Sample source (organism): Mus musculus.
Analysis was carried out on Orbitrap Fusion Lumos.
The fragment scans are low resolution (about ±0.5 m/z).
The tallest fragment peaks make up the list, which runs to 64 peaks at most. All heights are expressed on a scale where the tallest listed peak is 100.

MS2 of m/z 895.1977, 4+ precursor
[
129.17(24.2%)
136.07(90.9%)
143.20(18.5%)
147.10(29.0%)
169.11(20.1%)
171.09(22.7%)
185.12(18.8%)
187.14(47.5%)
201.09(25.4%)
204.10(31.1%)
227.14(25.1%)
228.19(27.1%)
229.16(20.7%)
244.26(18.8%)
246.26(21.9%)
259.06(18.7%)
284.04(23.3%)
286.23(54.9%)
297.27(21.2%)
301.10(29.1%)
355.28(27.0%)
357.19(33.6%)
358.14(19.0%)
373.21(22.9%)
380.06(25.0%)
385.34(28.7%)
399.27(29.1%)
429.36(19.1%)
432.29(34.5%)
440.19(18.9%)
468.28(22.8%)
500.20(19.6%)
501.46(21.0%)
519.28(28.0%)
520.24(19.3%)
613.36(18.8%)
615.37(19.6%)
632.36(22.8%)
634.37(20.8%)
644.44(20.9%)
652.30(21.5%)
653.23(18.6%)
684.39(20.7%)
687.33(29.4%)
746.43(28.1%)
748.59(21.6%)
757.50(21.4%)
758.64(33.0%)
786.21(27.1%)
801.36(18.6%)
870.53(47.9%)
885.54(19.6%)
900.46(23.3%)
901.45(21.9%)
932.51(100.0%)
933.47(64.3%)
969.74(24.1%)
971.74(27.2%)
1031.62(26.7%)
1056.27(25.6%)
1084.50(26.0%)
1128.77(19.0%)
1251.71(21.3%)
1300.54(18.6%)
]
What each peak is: -
Leading candidate: no reliable match
Neutral mass: 3576.762 Da